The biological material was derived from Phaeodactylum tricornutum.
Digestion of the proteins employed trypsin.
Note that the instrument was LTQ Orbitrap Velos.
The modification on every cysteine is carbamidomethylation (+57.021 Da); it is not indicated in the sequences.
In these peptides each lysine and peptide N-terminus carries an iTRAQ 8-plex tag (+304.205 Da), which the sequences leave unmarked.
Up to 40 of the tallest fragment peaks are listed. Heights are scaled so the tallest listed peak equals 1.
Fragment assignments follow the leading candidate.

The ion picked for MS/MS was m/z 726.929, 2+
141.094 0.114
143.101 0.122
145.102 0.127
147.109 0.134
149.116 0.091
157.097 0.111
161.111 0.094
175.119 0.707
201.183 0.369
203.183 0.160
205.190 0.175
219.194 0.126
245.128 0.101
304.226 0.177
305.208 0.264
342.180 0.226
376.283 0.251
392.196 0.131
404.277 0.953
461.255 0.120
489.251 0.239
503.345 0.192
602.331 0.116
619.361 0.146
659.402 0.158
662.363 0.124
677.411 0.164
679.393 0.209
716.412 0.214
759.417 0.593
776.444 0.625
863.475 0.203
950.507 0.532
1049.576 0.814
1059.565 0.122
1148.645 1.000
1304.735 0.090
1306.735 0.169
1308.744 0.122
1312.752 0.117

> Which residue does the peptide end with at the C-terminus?
It is arginine (R).

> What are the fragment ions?
175.119 -> y1 | 245.128 -> PF internal | 342.180 -> PPF internal | 376.283 -> a1 | 392.196 -> PFF internal | 404.277 -> b1 | 489.251 -> PPFF internal | 503.345 -> b2 | 602.331 -> PPFFL internal | 659.402 -> b4-H2O | 662.363 -> y5-NH3 | 677.411 -> b4 | 679.393 -> y5 | 759.417 -> y6-NH3 | 776.444 -> y6 | 863.475 -> y7 | 950.507 -> y8 | 1049.576 -> y9

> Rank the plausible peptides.
VVSSPPFFLR [99%]

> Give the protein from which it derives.
Uncharacterized protein (PTTT1_LOCUS40245, A0A8J9SBK4), residues 103 to 112.

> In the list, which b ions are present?
b1, b2 and b4.

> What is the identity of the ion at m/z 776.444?
The m/z 776.444 peak is y6, meaning the last 6 residues (PPFFLR), charge 1+.